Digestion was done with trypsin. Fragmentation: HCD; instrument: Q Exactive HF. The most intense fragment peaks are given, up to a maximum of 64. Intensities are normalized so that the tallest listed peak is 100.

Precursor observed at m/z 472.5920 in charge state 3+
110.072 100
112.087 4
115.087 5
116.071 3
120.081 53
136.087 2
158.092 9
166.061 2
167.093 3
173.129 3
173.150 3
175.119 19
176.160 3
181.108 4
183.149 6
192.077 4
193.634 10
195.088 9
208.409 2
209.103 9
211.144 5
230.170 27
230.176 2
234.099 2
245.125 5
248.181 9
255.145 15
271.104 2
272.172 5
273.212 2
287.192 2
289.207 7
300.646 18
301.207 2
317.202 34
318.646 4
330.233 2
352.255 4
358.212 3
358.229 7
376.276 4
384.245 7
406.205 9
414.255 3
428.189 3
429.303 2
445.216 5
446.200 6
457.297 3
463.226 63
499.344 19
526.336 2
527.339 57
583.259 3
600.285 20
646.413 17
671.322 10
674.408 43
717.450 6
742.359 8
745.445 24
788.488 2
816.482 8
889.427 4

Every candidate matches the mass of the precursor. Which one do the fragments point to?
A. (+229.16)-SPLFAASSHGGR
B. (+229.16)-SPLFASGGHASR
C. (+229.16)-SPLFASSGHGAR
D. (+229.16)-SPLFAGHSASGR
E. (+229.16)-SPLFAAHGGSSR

The peptide is (+229.16)-SPLFAAHGGSSR (E). b and y ions matched to peaks: 13 for A, 10 for B, 10 for C, 10 for D and 15 for E.

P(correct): 99%
Identified fragments: {"y1": 175.12, "y4": 406.21, "y5": 463.23, "y6": 600.29, "y6++": 300.65, "y7": 671.32, "y8": 742.36, "y9": 889.43, "y9++": 445.22, "b1": 317.20, "b2": 414.26, "b3": 527.34, "b4": 674.41, "b5": 745.45, "b6": 816.48, "y1-NH3": 158.09, "y2-NH3": 245.13, "y5-NH3": 446.20, "y6-NH3": 583.26, "a1": 289.21, "a3": 499.34, "a4": 646.41, "a5": 717.45, "a6": 788.49, "int. HG-CO": 167.09, "int. AH-CO": 181.11, "int. PL-CO": 183.15, "int. HG": 195.09, "int. AH": 209.10, "int. PL": 211.14, "int. PLF": 358.21, "immonium H": 110.07, "immonium R-NH3": 112.09, "immonium F": 120.08, "tag ion": 230.17}